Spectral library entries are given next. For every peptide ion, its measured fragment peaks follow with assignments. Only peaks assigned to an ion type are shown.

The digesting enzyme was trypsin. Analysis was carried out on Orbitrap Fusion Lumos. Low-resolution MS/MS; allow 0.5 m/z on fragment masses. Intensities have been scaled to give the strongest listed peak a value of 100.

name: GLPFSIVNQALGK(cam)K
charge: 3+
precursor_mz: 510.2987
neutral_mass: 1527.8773
mz: [120.15, 143.12, 147.12, 171.15, 250.12, 314.18, 332.19, 389.24, 397.25, 453.97, 502.33, 557.99, 573.37, 574.39, 631.51, 680.10, 815.46, 914.55]
height: [37, 100, 46, 33, 17, 29, 34, 44, 49, 58, 68, 36, 43, 19, 20, 65, 21, 18]
assignment: ["immonium F", "a2", "y1", "b2", "b3-H2O", "y2-H2O", "y2", "y3", "b4-H2O", "y12³⁺", "y4", "y10²⁺", "y5", "y5 iso1", "y11²⁺", "y12²⁺", "y7", "y8"]
Estimated confidence: good, 90%

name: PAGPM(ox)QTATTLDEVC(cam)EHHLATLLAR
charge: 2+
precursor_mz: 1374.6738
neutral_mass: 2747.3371
mz: [175.11, 246.15, 359.22, 452.24, 470.31, 472.36, 573.44, 574.34, 598.21, 599.31, 644.42, 645.42, 681.37, 682.33, 699.40, 752.43, 757.56, 758.51, 770.39, 853.43, 871.29, 894.52, 895.48, 1031.65, 1160.70, 1161.59, 1200.47, 1320.67, 1321.59]
height: [62, 33, 37, 11, 34, 36, 52, 19, 26, 12, 100, 27, 12, 20, 14, 18, 58, 21, 12, 13, 17, 65, 36, 41, 13, 11, 11, 21, 15]
assignment: ["y1", "y2", "y3", "b5-H2O", "b5", "y4", "y5", "y5 iso1", "b6", "b6 iso1", "y6", "y6 iso1", "b7-H2O", "b7-NH3", "b7", "b8-H2O", "y7", "y7 iso1", "b8", "b9-H2O", "b9", "y8", "y8 iso1", "y9", "y10", "y10 iso1", "b12", "y11", "y11 iso1"]
Estimated confidence: firm, 98%